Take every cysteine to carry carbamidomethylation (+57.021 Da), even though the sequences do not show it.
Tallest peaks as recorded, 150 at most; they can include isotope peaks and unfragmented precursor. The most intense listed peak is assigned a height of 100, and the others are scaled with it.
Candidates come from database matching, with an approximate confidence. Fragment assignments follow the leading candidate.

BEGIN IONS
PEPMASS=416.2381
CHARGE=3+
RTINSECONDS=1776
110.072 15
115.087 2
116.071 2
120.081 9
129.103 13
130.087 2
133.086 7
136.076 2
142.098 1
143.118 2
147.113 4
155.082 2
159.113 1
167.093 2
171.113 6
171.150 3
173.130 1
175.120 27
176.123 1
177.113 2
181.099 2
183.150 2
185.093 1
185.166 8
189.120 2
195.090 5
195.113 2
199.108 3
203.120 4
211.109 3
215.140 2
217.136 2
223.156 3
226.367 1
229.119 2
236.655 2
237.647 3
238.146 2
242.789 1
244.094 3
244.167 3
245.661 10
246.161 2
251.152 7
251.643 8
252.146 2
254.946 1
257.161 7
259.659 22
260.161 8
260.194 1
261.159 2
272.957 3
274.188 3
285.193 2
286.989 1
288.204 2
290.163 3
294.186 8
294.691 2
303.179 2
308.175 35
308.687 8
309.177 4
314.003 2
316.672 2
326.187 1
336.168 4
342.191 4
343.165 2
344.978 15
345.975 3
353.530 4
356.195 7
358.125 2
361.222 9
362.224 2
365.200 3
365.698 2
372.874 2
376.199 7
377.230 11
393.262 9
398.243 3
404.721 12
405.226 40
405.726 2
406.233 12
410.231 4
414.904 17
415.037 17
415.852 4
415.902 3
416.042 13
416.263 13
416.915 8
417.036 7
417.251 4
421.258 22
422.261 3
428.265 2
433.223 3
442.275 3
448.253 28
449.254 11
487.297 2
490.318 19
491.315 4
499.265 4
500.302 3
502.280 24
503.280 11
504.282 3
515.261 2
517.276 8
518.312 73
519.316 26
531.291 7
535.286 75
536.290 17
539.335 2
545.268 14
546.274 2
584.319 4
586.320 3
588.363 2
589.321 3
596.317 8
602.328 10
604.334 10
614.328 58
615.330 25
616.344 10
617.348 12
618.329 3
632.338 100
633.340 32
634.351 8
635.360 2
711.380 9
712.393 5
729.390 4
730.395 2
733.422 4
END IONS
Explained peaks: 175.12 (y1 +R) | 274.19 (y2 +V) | 361.22 (y3 +S) | 448.25 (y4 +S) | 535.29 (y5 +S) | 632.34 (y6 +P) | 316.67 (y6++) | 729.39 (y7 +P) | 365.20 (y7++) | 171.11 (b2 +LG) | 308.18 (b3 +H) | 421.26 (b4 +L) | 518.31 (b5 +P) | 259.66 (b5++) | 257.16 (y2-NH3) | 517.28 (y5-H2O) | 614.33 (y6-H2O) | 711.38 (y7-H2O) | 356.20 (y7-H2O++) | 404.72 (y8-H2O++) | 290.16 (b3-H2O) | 500.30 (b5-H2O) | 143.12 (a2) | 393.26 (a4) | 490.32 (a5) | 410.23 (p-H2O+++) | 167.09 (int(GH-CO)) | 185.09 (int(PS)) | 195.09 (int(GH)) | 195.11 (int(PP)) | 223.16 (int(HL-CO)) | 251.15 (int(HL)) | 405.23 (int(GHLP)) | 110.07 (imm. H) | 176.12 (y1 iso1) | 260.16 (b5++ iso1) | 309.18 (b3 iso1) | 362.22 (y3 iso1) | 365.70 (y7++ iso1) | 406.23 (int(GHLP) iso1) | 422.26 (b4 iso1) | 449.25 (y4 iso1) | 519.32 (b5 iso1) | 536.29 (y5 iso1) | 615.33 (y6-H2O iso1) | 633.34 (y6 iso1) | 730.40 (y7 iso1)
Top hit: LGHLPPPSSSVR - 99%
Modifications: none
Chemical formula: C55H91N17O16
Mass error: +7.6 ppm
Bond coverage: 10 of 11
Source protein: NHS-like protein 2 (NHSL2, Q5HYW2)
Residues: 732-743
Protein's organism: Homo sapiens
Neutral mass: 1245.692 Da
Residues whose order the peaks leave open: L1-G2

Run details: The sample was taken from Homo sapiens. Fragmentation: HCD.